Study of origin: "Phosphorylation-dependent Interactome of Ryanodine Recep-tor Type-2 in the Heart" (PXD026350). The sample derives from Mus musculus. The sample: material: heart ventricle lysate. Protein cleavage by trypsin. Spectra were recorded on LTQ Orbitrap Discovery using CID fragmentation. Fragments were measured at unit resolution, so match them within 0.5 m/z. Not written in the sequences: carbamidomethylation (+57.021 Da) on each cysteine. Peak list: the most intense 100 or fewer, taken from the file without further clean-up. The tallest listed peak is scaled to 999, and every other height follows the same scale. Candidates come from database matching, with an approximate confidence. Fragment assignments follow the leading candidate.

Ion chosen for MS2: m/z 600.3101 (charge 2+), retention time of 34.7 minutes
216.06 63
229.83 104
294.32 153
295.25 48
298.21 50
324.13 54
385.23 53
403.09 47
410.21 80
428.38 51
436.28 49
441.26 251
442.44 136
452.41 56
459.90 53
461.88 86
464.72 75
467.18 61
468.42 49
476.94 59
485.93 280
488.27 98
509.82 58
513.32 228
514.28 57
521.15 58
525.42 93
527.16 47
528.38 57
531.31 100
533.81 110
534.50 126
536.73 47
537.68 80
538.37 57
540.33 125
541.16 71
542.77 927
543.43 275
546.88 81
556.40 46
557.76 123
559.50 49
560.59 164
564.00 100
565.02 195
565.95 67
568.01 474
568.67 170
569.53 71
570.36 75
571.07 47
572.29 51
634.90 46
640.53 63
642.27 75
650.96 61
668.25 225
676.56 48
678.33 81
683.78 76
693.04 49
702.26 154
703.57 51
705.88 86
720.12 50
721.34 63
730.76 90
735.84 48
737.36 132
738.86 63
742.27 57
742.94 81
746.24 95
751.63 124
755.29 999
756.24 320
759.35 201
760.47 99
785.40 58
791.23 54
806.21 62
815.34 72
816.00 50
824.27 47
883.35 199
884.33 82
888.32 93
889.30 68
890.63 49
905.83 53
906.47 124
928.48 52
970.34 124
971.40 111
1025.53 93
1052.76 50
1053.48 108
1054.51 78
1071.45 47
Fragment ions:
294.32: y2 +FK
441.26: y3 +F
540.33: y4 +V
668.25: y5 +Q
755.29: y6 +S
883.35: y7 +K
970.34: y8 +S
485.93: y8++
542.77: y9++ +N
229.83: b2 +DN
759.35: b7
906.47: b8 +F
1053.48: b9 +F
737.36: y6-H2O
642.27: b6-H2O
742.27: b7-NH3
888.32: b8-H2O
756.24: y6 13C
760.47: b7 13C
884.33: y7 13C
1054.51: b9 13C
Likeliest peptide: DNSKSQVFFK
Assignment confidence: 99%
Modifications: none
Chemical formula: C54H82N14O17
Error: +6.2 ppm